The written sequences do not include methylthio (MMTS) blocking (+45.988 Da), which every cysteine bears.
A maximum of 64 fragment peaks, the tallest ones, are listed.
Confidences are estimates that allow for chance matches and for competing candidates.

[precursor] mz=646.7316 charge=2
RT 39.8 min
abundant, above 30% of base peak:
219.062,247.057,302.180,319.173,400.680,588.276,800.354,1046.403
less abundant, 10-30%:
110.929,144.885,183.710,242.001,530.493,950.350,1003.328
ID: PCPCPDGPDSGR [85%]
Monoisotopic mass: 1291.4454 Da
Error: +2.5 ppm
Intensity explained: 67%
Backbone bonds with an ion: 4 of 11
Protein's organism: Mus musculus
Residues whose order the peaks leave open: P1-C2, P3-C4, P5-D6, G7-D9, S10-R12
Explained peaks: y3 319.173, y6 588.276, y8 800.354, y8++ 400.680, y10 1046.403, b2 247.057, a2 219.062

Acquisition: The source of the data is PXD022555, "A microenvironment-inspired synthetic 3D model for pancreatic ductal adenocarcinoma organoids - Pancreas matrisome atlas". The sample analysed here came from Mus musculus. Experimental condition: strain: C57BL/6; material: pancreas; health: normal; extract: extracellular matrix proteins. Proteolysis: trypsin. Mass spectrometer used: Q Exactive HF-X.